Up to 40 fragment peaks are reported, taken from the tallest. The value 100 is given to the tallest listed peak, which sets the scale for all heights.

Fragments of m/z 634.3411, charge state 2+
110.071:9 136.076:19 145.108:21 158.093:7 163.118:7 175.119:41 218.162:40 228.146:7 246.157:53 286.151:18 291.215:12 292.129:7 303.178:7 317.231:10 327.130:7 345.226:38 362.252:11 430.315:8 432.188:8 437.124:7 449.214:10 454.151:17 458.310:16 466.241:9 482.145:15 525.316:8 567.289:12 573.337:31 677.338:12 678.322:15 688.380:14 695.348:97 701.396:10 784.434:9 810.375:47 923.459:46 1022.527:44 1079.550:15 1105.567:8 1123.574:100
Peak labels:
695.348: y5+
246.157: b1+
810.375: y6+
923.459: y7+
1022.527: y8+
175.119: y1+
218.162: a1+
345.226: b2+
573.337: b4+
145.108: cleaved tag
136.076: Imm-Y
286.151: y2-NH3+
458.310: b3+
678.322: y5-NH3+
677.338: y5-H2O+
567.289: y4+
701.396: b5+
449.214: y3-NH3+
317.231: a2+
784.434: b6-H2O+
466.241: y3+
430.315: a3+
292.129: int YQ
158.093: y1-NH3+
303.178: y2+
Hits: {"(+144.10)-TVIDQTYQR": "99%"}
PTMs: an iTRAQ 4-plex tag on the N-terminus; Chemical formula: C52[13C]3H90N15[15N]O18; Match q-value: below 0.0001; Protein match: Fibrous sheath-interacting protein 2 (Fsip2, A2ARZ3); Protein positions: 604-612; Organism: Mus musculus; Precursor neutral mass: 1266.668 Da; Order taken from the database: none

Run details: Sample: Mus musculus. Sample conditions: material: sperm; itraq mix: Cmtm4 knockout and wild type. The enzyme used for digestion was trypsin. Instrument for these spectra: Q Exactive.